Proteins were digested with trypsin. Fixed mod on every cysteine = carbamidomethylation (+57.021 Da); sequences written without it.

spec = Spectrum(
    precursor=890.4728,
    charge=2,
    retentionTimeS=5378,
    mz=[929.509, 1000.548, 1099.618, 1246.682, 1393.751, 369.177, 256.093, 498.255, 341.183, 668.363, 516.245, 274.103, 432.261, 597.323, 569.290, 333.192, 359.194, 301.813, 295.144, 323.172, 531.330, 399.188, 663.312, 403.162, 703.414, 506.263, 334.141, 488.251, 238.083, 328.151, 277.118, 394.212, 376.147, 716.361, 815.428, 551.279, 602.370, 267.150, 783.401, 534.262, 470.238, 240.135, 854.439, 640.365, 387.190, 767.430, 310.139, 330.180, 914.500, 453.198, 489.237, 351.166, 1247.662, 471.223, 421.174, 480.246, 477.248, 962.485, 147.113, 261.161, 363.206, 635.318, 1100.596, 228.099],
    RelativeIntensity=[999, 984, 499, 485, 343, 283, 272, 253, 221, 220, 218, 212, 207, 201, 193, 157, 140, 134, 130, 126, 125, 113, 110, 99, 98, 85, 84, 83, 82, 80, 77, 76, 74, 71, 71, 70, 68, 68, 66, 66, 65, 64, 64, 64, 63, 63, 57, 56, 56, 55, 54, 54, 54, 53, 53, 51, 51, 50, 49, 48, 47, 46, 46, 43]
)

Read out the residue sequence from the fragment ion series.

The precursor, m/z 890.4728 with charge state 2+, has neutral mass 1778.931 Da.

y series, C-terminal end first, starting from the mass of water plus a proton (19.018):
y1 147.113: +128.095 = K
y2 333.192: +186.079 = W
y3 432.261: +99.069 = V
y4 531.330: +99.069 = V
y5 602.370: +71.040 = A
y6 703.414: +101.044 = T
y8 929.509: +226.095 = a gap that fits E + P (order open)
y9 1000.548: +71.039 = A
y10 1099.618: +99.070 = V
y11 1246.682: +147.064 = F
y12 1393.751: +147.069 = F
The gap from the last y ion to the whole peptide (MH+) is 386.19, which corresponds to a gap (residues unknown)

b ladder as read from the N-terminus, with a proton (1.007) as the base:
b(n) 274.103: +273.096 = a gap that fits C(+57.02) + L/I, or S + W (order open)
b(n) 387.190: +113.087 = L/I
b(n) 534.262: +147.072 = F

These steps get as far as {273.096}LFFVA{226.095}TAVVWK, leaving the gaps open. I and L are not distinguished.

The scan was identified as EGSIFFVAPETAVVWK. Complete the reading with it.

- EGS: calculated 273.096, observed 273.096
- PE: calculated 226.095, observed 226.095
Its calculated mass is 1778.924 Da, and the precursor gives 1778.931.

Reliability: very high, 99%
Peak identities: 147.113 = y(1), 256.093 = b(3)-H2O, 261.161 = internal-IF, 267.150 = internal-FF-CO, 274.103 = b(3), 295.144 = internal-FF, 310.139 = internal-PET-H2O, 328.151 = internal-PET, 333.192 = y(2), 359.194 = a(4), 369.177 = b(4)-H2O, 387.190 = b(4), 394.212 = internal-FFV, 399.188 = internal-APET, 432.261 = y(3), 498.255 = internal-PETAV, 506.263 = a(5), 516.245 = b(5)-H2O, 531.330 = y(4), 534.262 = b(5), 597.323 = internal-PETAVV, 602.370 = y(5), 663.312 = b(6)-H2O, 703.414 = y(6), 815.428 = y(7)-NH3, 929.509 = y(8), 1000.548 = y(9), 1099.618 = y(10), 1246.682 = y(11), 1393.751 = y(12)